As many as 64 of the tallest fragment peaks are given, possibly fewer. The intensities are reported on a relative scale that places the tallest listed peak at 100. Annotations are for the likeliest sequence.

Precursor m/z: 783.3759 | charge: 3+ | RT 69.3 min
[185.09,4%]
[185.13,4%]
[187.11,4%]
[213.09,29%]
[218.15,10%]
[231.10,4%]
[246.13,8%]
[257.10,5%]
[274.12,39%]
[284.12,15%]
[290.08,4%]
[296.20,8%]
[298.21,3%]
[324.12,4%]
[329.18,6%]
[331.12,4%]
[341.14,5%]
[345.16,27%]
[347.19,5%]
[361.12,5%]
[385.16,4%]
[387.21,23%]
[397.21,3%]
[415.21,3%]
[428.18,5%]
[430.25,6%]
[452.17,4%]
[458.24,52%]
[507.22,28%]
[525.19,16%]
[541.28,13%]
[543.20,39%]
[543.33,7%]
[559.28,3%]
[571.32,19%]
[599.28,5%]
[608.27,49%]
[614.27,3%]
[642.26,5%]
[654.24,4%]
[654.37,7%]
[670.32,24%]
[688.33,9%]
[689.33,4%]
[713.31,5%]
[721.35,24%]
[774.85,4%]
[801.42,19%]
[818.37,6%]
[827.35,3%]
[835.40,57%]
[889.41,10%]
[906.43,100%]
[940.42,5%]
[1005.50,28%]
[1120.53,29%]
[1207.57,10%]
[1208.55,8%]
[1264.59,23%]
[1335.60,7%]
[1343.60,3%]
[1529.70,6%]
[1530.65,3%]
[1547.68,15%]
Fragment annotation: y2 at 218.15, y3 at 347.19, y4 at 507.22, y5 at 608.27, y6 at 721.35, y7 at 835.40, y8 at 906.43, y9 at 1005.50, y10 at 1120.53, y11 at 1207.57, y12 at 1264.59, y13 at 1335.60, y15 at 1547.68, y17++ at 889.41, b2 at 274.12, b3 at 387.21, b4 at 458.24, b5 at 571.32, b7 at 801.42, b13 at 1343.60, y3-H2O at 329.18, y7-NH3 at 818.37, y15-H2O at 1529.70, y15-NH3 at 1530.65, b6-H2O at 654.37, a2 at 246.13, a4 at 430.25, a5 at 543.33, internal PD-CO at 185.09, internal LA at 185.13, internal PD at 213.09, internal TE at 231.10, internal PDA at 284.12, internal C[+57.0215]E at 290.08, internal LAI at 298.21, internal DAGS at 331.12, internal PDAG at 341.14, internal C[+57.0215]LA at 345.16, internal C[+57.0215]EA at 361.12, internal PDAGSD at 543.20
Peptide call: IC[+57.0215]LAITEPDAGSDVANLTC[+57.0215]EAK
ID confidence: confident, 99%
Elemental formula: C97H162N26O37S2 | Monoisotopic mass: 2347.1036 Da | Precursor mass error: +1.0 ppm | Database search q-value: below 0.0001 | Neutral mass: 2347.106 Da | Stretches of unproven order: I1-C2, T6-E7, P8-D9, A21-K22

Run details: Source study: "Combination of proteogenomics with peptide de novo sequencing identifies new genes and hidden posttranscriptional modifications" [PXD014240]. Origin (species): Sordaria macrospora. Sample details: strain: R19027 (wild type); genotype: wild type; genome: PRJNA391581; material: mycelium; time: 7 days; medium: BMM liquid medium; method: trypsin digestion, pH 8. Digestion was done with trypsin.